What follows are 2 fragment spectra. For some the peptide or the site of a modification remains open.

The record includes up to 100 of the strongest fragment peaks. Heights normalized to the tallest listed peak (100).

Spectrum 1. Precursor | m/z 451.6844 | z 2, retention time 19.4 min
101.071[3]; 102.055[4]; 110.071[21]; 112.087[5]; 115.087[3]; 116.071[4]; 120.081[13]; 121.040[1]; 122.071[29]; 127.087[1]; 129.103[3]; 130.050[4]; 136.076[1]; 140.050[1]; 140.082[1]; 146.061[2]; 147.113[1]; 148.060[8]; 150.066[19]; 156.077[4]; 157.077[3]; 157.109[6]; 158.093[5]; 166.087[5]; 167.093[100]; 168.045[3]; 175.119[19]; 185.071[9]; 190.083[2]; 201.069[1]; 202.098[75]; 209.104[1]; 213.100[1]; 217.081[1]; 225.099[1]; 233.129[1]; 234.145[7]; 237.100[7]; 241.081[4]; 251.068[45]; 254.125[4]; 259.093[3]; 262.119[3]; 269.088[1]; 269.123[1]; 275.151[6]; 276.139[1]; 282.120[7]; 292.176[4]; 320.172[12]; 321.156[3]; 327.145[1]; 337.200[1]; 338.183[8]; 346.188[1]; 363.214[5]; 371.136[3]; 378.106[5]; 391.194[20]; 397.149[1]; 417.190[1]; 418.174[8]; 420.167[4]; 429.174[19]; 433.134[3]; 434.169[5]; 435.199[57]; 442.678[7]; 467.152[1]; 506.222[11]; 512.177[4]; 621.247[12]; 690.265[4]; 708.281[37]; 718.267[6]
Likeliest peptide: H(cam)SDDSER - 0.60; else (cam)-HSDDSER - 0.30
Positional isomers that this scan does not fully resolve.
Species: Homo sapiens
Fragment annotation (top candidate): a1 (167.093); y6 (708.281); immonium H (110.071); y3 (391.194); y1 (175.119); y5 (621.247); y4 (506.222); b2 (282.120); precursor-18^2 (442.678); y1-18 (157.109); immonium R-17 (112.087); y1-17 (158.093); a2 (254.125); y6-18 (690.265); b4 (512.177); immonium E (102.055); b3 (397.149)

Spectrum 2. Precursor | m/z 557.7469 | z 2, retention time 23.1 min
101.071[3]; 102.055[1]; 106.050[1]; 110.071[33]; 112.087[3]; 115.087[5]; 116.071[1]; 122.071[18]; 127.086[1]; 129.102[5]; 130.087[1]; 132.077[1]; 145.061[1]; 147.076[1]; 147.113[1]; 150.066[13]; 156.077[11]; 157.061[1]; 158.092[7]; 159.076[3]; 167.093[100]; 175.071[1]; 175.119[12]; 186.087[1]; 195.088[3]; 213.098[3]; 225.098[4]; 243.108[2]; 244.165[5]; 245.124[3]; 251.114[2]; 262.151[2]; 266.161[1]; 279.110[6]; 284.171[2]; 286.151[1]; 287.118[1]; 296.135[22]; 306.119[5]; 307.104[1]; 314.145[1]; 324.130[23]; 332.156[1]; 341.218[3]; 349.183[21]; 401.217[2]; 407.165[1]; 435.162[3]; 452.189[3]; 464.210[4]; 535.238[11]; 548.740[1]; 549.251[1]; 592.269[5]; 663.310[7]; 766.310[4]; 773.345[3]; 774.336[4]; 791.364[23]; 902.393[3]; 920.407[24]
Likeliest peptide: (cam)-HEQAQDSSR - 0.55; else H(cam)EQAQDSSR - 0.35
Positional isomers that this scan does not fully resolve.
Species: Homo sapiens
Fragment annotation (top candidate): a1 (167.093); immonium H (110.071); y8 (920.407); b2 (324.130); y7 (791.364); a2 (296.135); y3 (349.183); y1 (175.119); y1-17 (158.092); y6 (663.310); b2-18 (306.119); y5 (592.269); y7-17 (774.336); b6 (766.310); y4 (464.210); b1 (195.088); b3 (452.189); immonium R-17 (112.087); b3-17 (435.162); y8-18 (902.393); immonium Q (101.071); y2-17 (245.124); y2 (262.151); internal-SS (175.071); internal-SS-18 (157.061); precursor-18^2 (548.740); y6^2 (332.156); internal-SS-28 (147.076); immonium E (102.055)

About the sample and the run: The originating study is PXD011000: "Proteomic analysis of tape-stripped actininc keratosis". Sample from Homo sapiens. Tape-stripped stratum corneum; RapiGest extraction with sonication and heating, TCEP reduction, iodoacetamide alkylation, trypsin digestion, Oasis HLB desalting; label-free LC-MS/MS on Q Exactive. Digested with trypsin. Instrument: Q Exactive, HCD.